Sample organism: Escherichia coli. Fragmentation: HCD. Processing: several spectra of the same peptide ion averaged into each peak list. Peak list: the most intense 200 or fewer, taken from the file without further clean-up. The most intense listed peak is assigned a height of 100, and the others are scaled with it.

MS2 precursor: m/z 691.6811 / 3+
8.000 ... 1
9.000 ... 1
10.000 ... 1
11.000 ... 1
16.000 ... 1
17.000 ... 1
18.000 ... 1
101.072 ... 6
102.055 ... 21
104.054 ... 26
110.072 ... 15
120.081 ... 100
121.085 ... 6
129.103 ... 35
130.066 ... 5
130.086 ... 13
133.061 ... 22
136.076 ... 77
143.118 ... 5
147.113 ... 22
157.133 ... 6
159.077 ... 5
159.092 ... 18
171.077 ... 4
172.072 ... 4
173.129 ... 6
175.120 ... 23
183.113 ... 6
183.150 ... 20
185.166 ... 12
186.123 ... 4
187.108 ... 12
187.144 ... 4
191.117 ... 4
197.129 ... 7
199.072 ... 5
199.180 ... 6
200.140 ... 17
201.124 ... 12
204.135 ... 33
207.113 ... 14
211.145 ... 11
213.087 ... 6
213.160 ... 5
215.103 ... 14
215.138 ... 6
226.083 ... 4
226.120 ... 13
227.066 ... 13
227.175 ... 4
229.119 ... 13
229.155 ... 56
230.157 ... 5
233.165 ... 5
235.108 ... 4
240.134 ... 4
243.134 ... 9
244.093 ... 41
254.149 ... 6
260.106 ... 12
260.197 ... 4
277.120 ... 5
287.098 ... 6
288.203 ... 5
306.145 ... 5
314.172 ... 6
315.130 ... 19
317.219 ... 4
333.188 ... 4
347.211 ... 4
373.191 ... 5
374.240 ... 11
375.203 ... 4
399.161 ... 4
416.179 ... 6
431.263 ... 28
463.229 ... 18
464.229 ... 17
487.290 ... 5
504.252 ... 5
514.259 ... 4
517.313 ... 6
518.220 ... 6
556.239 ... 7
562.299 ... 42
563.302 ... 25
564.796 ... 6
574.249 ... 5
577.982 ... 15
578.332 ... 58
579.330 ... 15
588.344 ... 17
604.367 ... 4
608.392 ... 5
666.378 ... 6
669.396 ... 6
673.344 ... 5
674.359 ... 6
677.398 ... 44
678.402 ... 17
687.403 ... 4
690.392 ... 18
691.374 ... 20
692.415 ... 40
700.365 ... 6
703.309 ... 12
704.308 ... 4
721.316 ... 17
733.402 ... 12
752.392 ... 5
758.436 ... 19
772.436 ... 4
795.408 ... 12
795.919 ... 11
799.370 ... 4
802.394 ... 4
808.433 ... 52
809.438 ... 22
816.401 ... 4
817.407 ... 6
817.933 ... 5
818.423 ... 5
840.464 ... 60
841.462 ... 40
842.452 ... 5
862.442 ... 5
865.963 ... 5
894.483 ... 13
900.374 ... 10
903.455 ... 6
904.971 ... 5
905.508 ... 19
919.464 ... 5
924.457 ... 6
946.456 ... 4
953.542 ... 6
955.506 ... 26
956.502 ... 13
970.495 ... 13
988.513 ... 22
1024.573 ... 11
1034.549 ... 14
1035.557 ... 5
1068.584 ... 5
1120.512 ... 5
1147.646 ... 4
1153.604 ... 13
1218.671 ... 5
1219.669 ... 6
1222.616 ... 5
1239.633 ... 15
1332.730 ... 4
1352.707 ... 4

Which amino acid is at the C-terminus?
K, lysine.

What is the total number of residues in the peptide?
Its length is 20 residues.

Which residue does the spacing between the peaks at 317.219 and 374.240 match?
Delta = 57.021; match: glycine (G) (residue mass 57.021).

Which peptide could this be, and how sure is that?
DQATSAFIDGNLYVFGGIGK - very high, 99%

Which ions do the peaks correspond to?
101.072: imm Q
120.081: imm F
121.085: imm F iso1
129.103: y1-18
130.086: y1-17
136.076: imm Y
147.113: y1
159.077: internal-SA
172.072: internal-GN
186.123: y2-18
187.108: y2-17
201.124: internal-ID-28
204.135: y2
226.083: b2-18
227.066: b2-17
229.119: internal-ID
244.093: b2
287.098: internal-DGN
306.145: internal-SAF
315.130: b3
317.219: y3
374.240: y4
375.203: internal-FGGI
416.179: b4
431.263: y5
556.239: b6-18
574.249: b6
578.332: y6
579.330: y6 iso1
677.398: y7
678.402: y7 iso1
703.309: b7-18
704.308: b7-18 iso1
721.316: b7
816.401: b8-18
840.464: y8
841.462: y8 iso1
842.452: y8 iso2
953.542: y9
970.495: y19-18^2+
1222.616: y12-17
1239.633: y12